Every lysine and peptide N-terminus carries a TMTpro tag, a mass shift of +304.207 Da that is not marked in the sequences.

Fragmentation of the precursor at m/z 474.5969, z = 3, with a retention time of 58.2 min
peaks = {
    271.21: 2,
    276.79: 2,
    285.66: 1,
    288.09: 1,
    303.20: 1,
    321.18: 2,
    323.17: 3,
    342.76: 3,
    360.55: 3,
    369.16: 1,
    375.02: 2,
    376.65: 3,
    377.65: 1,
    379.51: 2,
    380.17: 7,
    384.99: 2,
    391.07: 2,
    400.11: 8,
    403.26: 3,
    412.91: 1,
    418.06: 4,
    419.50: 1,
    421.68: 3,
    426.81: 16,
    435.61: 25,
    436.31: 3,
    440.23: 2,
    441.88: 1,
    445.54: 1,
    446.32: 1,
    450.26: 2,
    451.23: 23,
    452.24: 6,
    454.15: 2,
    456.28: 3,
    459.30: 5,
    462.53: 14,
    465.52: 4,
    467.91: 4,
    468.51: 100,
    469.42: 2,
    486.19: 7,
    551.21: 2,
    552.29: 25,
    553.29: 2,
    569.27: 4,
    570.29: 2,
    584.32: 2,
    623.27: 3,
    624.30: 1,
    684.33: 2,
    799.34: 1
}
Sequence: TYDDATK 95%
Mods: only the fixed ones
Elemental formula: C50[13C]14H102N10[15N]4O21
Theoretical neutral mass: 1420.7695 Da
Bonds covered: 5 of 6
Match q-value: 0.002
Source protein: Immunoglobulin G-binding protein G (spg, P06654)
Species: Streptococcus sp.
Observed mass: 1420.769 Da
Order not shown by the fragments: T1-Y2
Assigned peaks: 451.23: y1 +K | 552.29: y2 +T | 623.27: y3 +A | 569.27: b2 +TY | 684.33: b3 +D | 400.11: b4++ +D | 435.61: b5++ +A | 486.19: b6++ +T | 426.81: b5-H2O++ | 468.51: precursor-H2O+++ | 452.24: y1 isotope | 553.29: y2 isotope | 570.29: b2 isotope | 624.30: y3 isotope

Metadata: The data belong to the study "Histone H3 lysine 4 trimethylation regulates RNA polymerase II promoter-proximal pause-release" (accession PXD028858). The sample originates from Mus musculus. Sample conditions: strain: E14 embryonic stem cells, DPY30-mAID; material: cells; extract: immunoprecipitate; mixed conditions: vehicle (DMSO) 0 h and auxin 8 h; anti-RNA polymerase II and IgG control pull-downs. The digesting enzyme was trypsin. MS/MS on Orbitrap Fusion Lumos, fragmentation by CID. Fragment m/z values are accurate only to about 0.5.